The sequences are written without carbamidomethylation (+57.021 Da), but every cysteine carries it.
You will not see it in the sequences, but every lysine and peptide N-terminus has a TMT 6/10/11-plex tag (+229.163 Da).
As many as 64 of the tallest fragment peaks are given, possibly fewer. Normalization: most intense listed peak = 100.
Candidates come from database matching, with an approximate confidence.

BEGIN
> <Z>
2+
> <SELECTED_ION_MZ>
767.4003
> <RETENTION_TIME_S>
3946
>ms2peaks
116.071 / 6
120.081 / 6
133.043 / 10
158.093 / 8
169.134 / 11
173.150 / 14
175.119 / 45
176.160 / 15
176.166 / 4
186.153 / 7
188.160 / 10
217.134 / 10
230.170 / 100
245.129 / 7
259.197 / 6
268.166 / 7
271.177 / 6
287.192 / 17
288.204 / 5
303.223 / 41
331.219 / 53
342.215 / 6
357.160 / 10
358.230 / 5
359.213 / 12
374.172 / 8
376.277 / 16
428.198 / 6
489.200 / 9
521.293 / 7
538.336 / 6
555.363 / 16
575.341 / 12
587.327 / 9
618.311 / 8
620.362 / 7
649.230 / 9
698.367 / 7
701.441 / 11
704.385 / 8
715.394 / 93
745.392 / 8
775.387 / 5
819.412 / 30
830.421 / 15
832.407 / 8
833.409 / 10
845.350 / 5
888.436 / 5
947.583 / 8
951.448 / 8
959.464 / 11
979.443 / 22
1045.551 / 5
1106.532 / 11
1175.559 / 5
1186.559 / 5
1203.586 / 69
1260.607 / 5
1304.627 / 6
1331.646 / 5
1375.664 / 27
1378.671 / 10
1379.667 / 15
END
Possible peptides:
- TPFEDCPVALR	0.99
Precursor error: +0.0 ppm | Share of listed intensity explained: 70% | Backbone bonds with an ion: 9 of 10 | Species: Drosophila melanogaster | Order taken from the database: P7-V8
Marked peaks: 120.081 = imm. F; 133.043 = imm. C(cam); 158.093 = y1-NH3; 175.119 = y1; 217.134 = int PF-CO; 230.170 = cleaved tag; 245.129 = int PF; 268.166 = int PVA; 271.177 = y2-NH3; 288.204 = y2; 303.223 = a1; 331.219 = b1; 342.215 = y3-NH3; 357.160 = int CPV; 374.172 = int PFE; 428.198 = int CPVA; 489.200 = int PFED; 538.336 = y5-NH3; 555.363 = y5; 575.341 = b3; 649.230 = int PFEDC; 698.367 = y6-NH3; 704.385 = b4; 715.394 = y6; 819.412 = b5; 830.421 = y7; 951.448 = a6; 959.464 = y8; 979.443 = b6; 1106.532 = y9; 1175.559 = b8; 1186.559 = y10-NH3; 1203.586 = y10

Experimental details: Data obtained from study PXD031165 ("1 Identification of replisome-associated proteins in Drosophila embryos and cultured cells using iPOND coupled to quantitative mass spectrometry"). Material from Drosophila melanogaster was analysed. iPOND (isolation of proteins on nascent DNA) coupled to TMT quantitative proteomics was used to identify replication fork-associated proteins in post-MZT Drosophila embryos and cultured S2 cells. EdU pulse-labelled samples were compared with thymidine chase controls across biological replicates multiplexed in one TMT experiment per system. Experimental condition: extract: iPOND streptavidin pull-down of EdU-labelled nascent chromatin; multiplexed conditions: EdU pulse and thymidine chase replicates. The enzyme used for digestion was trypsin. Tandem mass spectra were obtained by HCD.